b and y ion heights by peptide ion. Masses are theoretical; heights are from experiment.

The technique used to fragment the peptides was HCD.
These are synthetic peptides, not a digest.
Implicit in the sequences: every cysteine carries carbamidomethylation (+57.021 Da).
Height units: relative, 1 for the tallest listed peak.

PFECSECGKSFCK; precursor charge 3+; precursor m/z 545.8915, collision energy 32
147.11 = 0.56 = y1
245.13 = 0.37 = b2
307.14 = 0.30 = y2
374.17 = 0.21 = b3
443.70 = 0.17 = y7++
541.24 = 0.44 = y4
551.74 = 0.17 = y9++
631.75 = 0.56 = y10++
696.27 = 0.69 = y11++
726.36 = 0.43 = y6
769.81 = 1.00 = y12++
886.39 = 0.33 = y7
1015.43 = 0.08 = y8
1102.47 = 0.29 = y9
1262.50 = 0.20 = y10

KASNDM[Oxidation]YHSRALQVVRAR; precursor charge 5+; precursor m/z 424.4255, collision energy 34
175.12 = 0.15 = y1
200.14 = 0.03 = b2
246.16 = 0.05 = y2
258.62 = 0.01 = b5++
287.17 = 0.04 = b3
300.70 = 0.03 = y5++
356.90 = 0.05 = y9+++
364.73 = 0.08 = y6++
385.91 = 0.43 = y10+++
401.21 = 0.04 = b4
402.26 = 0.02 = y3
421.27 = 0.04 = y7++
431.59 = 1.00 = y11+++
456.79 = 0.10 = y8++
485.95 = 0.83 = y12+++
501.33 = 0.02 = y4
516.24 = 0.14 = b5
534.96 = 0.10 = y13+++
572.95 = 0.03 = b15+++
573.30 = 0.12 = y14+++
578.36 = 0.07 = y10++
600.39 = 0.03 = y5
611.32 = 0.09 = y15+++
640.33 = 0.06 = y16+++
646.89 = 0.06 = y11++
728.42 = 0.05 = y12++

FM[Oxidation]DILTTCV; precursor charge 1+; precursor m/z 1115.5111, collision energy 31
278.12 = 0.22 = y2
295.11 = 0.34 = b2
379.16 = 0.10 = y3
410.14 = 1.00 = b3
480.21 = 0.04 = y4
523.22 = 0.60 = b4
593.30 = 0.05 = y5
636.31 = 0.12 = b5
737.35 = 0.04 = b6

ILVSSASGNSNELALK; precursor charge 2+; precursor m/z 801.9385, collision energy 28
147.11 = 0.33 = y1
227.18 = 0.09 = b2
260.20 = 0.41 = y2
326.24 = 0.05 = b3
331.23 = 0.48 = y3
444.32 = 0.29 = y4
444.74 = 0.01 = y8++
516.77 = 0.06 = y10++
571.34 = 0.06 = b6
573.36 = 0.12 = y5
658.38 = 0.04 = b7
687.40 = 0.16 = y6
774.44 = 0.28 = y7
829.44 = 0.03 = b9
888.48 = 0.29 = y8
916.47 = 0.03 = b10
945.50 = 1.00 = y9
1032.53 = 0.93 = y10
1159.56 = 0.08 = b12
1190.60 = 0.04 = y12
1272.64 = 0.04 = b13
1343.68 = 0.04 = b14
1456.76 = 0.02 = b15

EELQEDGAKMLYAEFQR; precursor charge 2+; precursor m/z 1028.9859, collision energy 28
175.12 = 0.20 = y1
259.09 = 0.30 = b2
303.18 = 0.09 = y2
372.18 = 0.15 = b3
450.25 = 0.39 = y3
500.24 = 0.17 = b4
579.29 = 0.21 = y4
593.31 = 0.02 = y9++
629.28 = 0.18 = b5
650.33 = 0.45 = y5
657.34 = 0.15 = y11++
714.85 = 0.12 = y12++
744.30 = 0.30 = b6
779.37 = 0.27 = y13++
801.33 = 0.06 = b7
813.39 = 0.69 = y6
843.40 = 0.49 = y14++
872.36 = 0.21 = b8
899.94 = 1.00 = y15++
926.47 = 0.61 = y7
964.46 = 0.21 = y16++
1000.46 = 0.11 = b9
1057.51 = 0.97 = y8
1131.50 = 0.19 = b10
1185.61 = 0.52 = y9
1244.58 = 0.19 = b11
1256.65 = 0.12 = y10
1313.67 = 0.79 = y11
1407.65 = 0.09 = b12
1428.69 = 0.36 = y12
1478.68 = 0.04 = b13
1557.74 = 0.23 = y13
1607.73 = 0.07 = b14
1685.80 = 0.04 = y14

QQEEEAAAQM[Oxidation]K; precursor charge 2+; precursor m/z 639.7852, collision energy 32
147.11 = 0.21 = y1
257.12 = 0.32 = b2
294.15 = 0.71 = y2
318.16 = 0.01 = y6++
386.17 = 0.08 = b3
422.21 = 0.27 = y3
493.24 = 0.88 = y4
515.21 = 0.02 = b4
564.28 = 0.93 = y5
635.32 = 1.00 = y6
764.36 = 0.63 = y7
893.40 = 0.45 = y8
1022.45 = 0.54 = y9
1150.50 = 0.03 = y10

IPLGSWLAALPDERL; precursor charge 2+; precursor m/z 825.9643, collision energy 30
132.10 = 0.02 = y1
211.14 = 0.53 = b2
288.20 = 0.11 = y2
324.23 = 0.10 = b3
381.25 = 0.15 = b4
417.25 = 0.92 = y3
468.28 = 0.11 = b5
532.27 = 0.04 = y4
629.33 = 0.83 = y5
654.36 = 0.36 = b6
742.41 = 0.41 = y6
760.42 = 0.11 = b14++
767.45 = 0.10 = b7
769.42 = 0.61 = y14++
813.45 = 0.56 = y7
838.48 = 0.09 = b8
884.48 = 1.00 = y8
909.52 = 0.21 = b9
997.57 = 0.59 = y9
1022.60 = 0.08 = b10
1183.65 = 0.31 = y10
1234.68 = 0.03 = b12
1270.68 = 0.16 = y11
1327.70 = 0.49 = y12
1440.78 = 0.30 = y13
1537.84 = 0.06 = y14

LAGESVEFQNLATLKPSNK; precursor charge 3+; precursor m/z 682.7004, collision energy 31
131.08 = 0.02 = y2++
147.11 = 0.17 = y1
185.13 = 0.70 = b2
242.15 = 0.30 = b3
261.16 = 0.09 = y2
348.19 = 0.06 = y3
371.19 = 0.15 = b4
429.76 = 0.05 = y8++
445.24 = 1.00 = y4
458.22 = 0.03 = b5
543.32 = 0.08 = y10++
557.29 = 0.07 = b6
573.34 = 0.30 = y5
607.35 = 0.13 = y11++
680.88 = 0.30 = y12++
686.42 = 0.12 = y6
745.40 = 0.43 = y13++
787.47 = 0.30 = y7
794.94 = 0.16 = y14++
838.45 = 0.32 = y15++
858.50 = 0.47 = y8
902.98 = 0.09 = y16++
931.49 = 0.51 = y17++
961.46 = 0.04 = b9
967.00 = 0.26 = y18++
971.59 = 0.12 = y9
1075.51 = 0.07 = b10
1085.63 = 0.14 = y10
1213.69 = 0.09 = y11
1360.76 = 0.09 = y12
1489.80 = 0.07 = y13